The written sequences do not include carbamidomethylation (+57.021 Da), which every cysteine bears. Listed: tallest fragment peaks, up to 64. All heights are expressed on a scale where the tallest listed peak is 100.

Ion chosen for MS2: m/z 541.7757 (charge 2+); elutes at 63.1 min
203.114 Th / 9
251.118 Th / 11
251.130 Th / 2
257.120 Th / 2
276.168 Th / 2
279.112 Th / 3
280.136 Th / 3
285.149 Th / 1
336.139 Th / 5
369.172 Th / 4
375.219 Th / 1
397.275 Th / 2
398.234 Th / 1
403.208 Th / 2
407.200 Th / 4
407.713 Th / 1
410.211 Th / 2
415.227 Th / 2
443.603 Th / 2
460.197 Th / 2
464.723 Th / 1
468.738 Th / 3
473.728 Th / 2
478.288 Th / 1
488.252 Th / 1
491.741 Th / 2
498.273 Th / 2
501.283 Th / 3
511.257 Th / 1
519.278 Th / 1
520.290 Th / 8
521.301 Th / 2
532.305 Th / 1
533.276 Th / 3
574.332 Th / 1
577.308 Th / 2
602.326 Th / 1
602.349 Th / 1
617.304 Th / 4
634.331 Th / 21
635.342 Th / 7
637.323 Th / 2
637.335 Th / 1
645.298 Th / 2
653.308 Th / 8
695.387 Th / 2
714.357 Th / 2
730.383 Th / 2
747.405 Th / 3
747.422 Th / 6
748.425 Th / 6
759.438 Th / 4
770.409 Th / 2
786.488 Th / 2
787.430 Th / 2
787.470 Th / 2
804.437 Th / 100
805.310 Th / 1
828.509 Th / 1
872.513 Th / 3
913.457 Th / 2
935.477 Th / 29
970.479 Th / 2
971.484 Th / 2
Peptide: FMGLNLMTR
Confidence: 99%
PTMs: none
Chemical formula: C47H79N13O12S2
Error: -4.1 ppm
Explained intensity: 62%
Backbone bonds with an ion: 7 of 8
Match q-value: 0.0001
From protein: Transmembrane protein 43 (TMEM43, Q9BTV4)
Location: 320-328
Protein's organism: Homo sapiens
Precursor neutral mass: 1081.537 Da
Fragment ions:
804.44: y7+
935.48: y8+
634.33: y5+
251.12: a2+
520.29: y4+
747.42: y6+
336.14: b3+
407.20: y3+
617.30: y5-NH3+
279.11: b2+
730.38: y6-NH3+
276.17: y2+

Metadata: The sample originates from Homo sapiens. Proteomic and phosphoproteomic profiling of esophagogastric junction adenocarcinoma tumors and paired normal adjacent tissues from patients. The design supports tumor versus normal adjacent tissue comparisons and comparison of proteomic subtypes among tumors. Recorded for this sample: material: esophagogastric junction tissue. Digestion of the proteins employed trypsin. MS used: autoflex.